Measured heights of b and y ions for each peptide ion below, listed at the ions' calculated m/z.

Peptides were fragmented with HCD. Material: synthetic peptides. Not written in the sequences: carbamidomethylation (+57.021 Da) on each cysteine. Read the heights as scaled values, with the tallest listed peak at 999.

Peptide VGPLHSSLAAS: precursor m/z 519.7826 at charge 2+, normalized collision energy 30
106.050	330	y1
157.097	40	b2
177.087	559	y2
248.124	50	y3
254.150	20	b3
396.224	100	b8++
431.743	290	b9++
467.261	80	b10++
504.293	80	b5
591.325	50	b6
678.357	70	b7
791.441	340	b8
862.478	999	b9
933.515	260	b10
939.489	40	y10

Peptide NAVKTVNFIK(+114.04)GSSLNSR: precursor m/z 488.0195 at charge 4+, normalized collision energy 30
175.119	70	y1
186.087	160	b2
262.151	130	y2
285.156	80	b3
288.659	20	y5++
364.208	20	b7++
376.194	739	y3
413.251	30	b4
479.260	60	y12+++
481.754	789	y8++
489.278	240	y4
514.298	40	b5
525.295	30	b14+++
538.296	330	y9++
555.641	30	y14+++
576.310	310	y5
588.664	30	y15+++
611.831	140	y10++
612.343	100	y16+++
613.367	90	b6
663.342	230	y6
668.852	50	y11++
718.386	20	y12++
720.363	999	y7
727.410	100	b7
768.910	50	y13++
832.958	40	y14++
874.478	50	b8
962.501	290	y8
987.562	20	b9
1075.585	30	y9

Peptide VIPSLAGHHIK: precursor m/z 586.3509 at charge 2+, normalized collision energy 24
213.160	60	b2
480.275	999	y9++
536.817	20	y10++
591.336	20	y5
662.373	20	y6
959.542	120	y9

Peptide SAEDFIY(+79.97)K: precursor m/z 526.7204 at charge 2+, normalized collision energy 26
147.113	80	y1
159.076	999	b2
288.119	220	b3
325.651	90	y4++
390.142	689	y2
403.146	150	b4
447.686	130	y6++
483.204	130	y7++
503.227	549	y3
550.214	60	b5
650.295	529	y4
663.298	10	b6
765.322	949	y5
894.365	969	y6
965.402	90	y7

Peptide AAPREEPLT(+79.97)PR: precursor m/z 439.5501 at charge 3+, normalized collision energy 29
143.081	270	b2
175.119	100	y1
272.172	999	y2
332.165	80	y5++
453.186	40	y3
566.270	40	y4
587.784	430	y9++
654.321	130	b6
663.323	60	y5

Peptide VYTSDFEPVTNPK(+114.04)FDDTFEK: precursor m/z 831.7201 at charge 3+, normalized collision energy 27
147.113	80	y1
263.139	410	b2
276.155	40	y2
364.187	100	b3
524.271	80	y4
620.796	609	y9++
639.298	40	y5
677.817	160	y10++
728.341	80	y11++
754.325	90	y6
826.402	999	y13++
842.357	60	b7
890.923	80	y14++
901.394	240	y7
964.457	120	y15++
1021.971	110	y16++
1065.487	210	y17++
1116.011	450	y18++
1197.542	50	y19++
1240.584	420	y9
1354.627	160	y10
1455.675	140	y11
1651.796	230	y13

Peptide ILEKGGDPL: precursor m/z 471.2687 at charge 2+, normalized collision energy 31
132.102	60	y1
227.175	310	b2
229.155	999	y2
344.182	50	y3
356.218	70	b3
357.195	50	b7++
414.727	30	y8++
458.225	40	y5
586.320	320	y6
598.356	110	b6
713.383	909	b7
715.362	859	y7
810.436	70	b8
828.446	619	y8

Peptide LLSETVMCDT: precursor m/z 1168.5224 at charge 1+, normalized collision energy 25
227.175	43	b2
314.207	86	b3
395.123	457	y3
443.250	114	b4
526.164	571	y4
544.298	385	b5
625.232	285	y5
643.366	999	b6
726.280	400	y6
774.407	471	b7
855.322	128	y7
934.437	243	b8
942.354	328	y8
1049.464	657	b9

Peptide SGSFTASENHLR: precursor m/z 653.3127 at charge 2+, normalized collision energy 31
145.061	114	b2
175.119	114	y1
232.093	363	b3
288.203	114	y2
378.193	45	y6++
379.161	45	b4
413.712	91	y7++
425.262	91	y3
464.236	204	y8++
480.209	68	b5
537.770	250	y9++
539.305	204	y4
551.246	68	b6
581.286	182	y10++
609.797	68	y11++
668.347	204	y5
755.379	885	y6
826.417	999	y7
927.464	999	y8
1074.533	136	y9
1131.506	23	b11
1161.565	45	y10